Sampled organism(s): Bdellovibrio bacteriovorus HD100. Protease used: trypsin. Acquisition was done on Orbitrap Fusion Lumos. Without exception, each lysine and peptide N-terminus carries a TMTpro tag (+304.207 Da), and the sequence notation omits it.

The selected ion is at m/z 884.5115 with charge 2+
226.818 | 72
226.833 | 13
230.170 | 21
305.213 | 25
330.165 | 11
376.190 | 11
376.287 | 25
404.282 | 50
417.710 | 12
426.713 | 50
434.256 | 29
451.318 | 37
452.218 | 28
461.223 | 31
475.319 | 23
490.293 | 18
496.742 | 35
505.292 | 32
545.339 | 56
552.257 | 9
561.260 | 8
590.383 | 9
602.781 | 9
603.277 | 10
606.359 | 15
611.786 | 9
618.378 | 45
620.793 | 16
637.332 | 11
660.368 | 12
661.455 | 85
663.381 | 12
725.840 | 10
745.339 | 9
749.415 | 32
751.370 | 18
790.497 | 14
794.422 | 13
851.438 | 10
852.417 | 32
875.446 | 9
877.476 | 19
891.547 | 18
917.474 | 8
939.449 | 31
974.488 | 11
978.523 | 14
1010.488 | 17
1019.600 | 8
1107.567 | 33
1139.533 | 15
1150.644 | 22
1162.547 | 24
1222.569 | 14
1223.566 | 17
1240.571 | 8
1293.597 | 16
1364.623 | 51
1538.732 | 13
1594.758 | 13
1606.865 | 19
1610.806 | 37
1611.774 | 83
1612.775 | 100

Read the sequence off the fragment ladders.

The uncharged mass of the precursor at m/z 884.5115 (2+) is 1767.008 Da.

y fragments, read from the C-terminus, starting with one water and one proton (19.018):
y1 451.318: +432.300 = K(+304.21)
y3 661.455: +210.137 = perhaps L/I + P (order unknown)
y4 790.497: +129.042 = E
y5 891.547: +101.050 = T
y6 1019.600: +128.053 = Q
y7 1150.644: +131.044 = M
Last y -> MH+ (whole peptide): 617.37 = a stretch that the mass alone does not identify

Start at 1.007 (a proton) and follow the b series from the N-terminus:
b1 434.256: +433.249 = E with the terminal +304.21
b2 505.292: +71.036 = A
b3 618.378: +113.086 = L/I
b4 749.415: +131.037 = M
b5 877.476: +128.061 = Q
b6 978.523: +101.047 = T
b7 1107.567: +129.044 = E
From: last b ion; to: whole peptide (MH+ - H2O); difference: 642.44 = a stretch that the mass alone does not identify

Reading, N- to C-terminus: EALMQTE<210.137>K (unresolved stretches are given as masses). L = Leu or Ile.

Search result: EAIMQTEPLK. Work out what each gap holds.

The gap of 210.137 is PL, calculated 210.137.
Total: 1767.010 Da calculated, 1767.008 Da from the precursor.

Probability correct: 99%
Assigned peaks: y1 451.318, y3 661.455, y4 790.497, y5 891.547, y6 1019.600, y7 1150.644, b1 434.256, b2 505.292, b3 618.378, b4 749.415, b5 877.476, b6 978.523, b7 1107.567, a3 590.383, cleaved tag 305.213
Likely co-fragmented peptide: VAMGMGQEDVSALR, charge 2, m/z 884.46; its peaks: b2 475.319, y5 545.339, b3 606.359, y6 660.368, b4 663.381, b5 794.422, b6 851.438, y9 974.488, y11 1162.547, b9 1223.566, y12 1293.597, y13 1364.623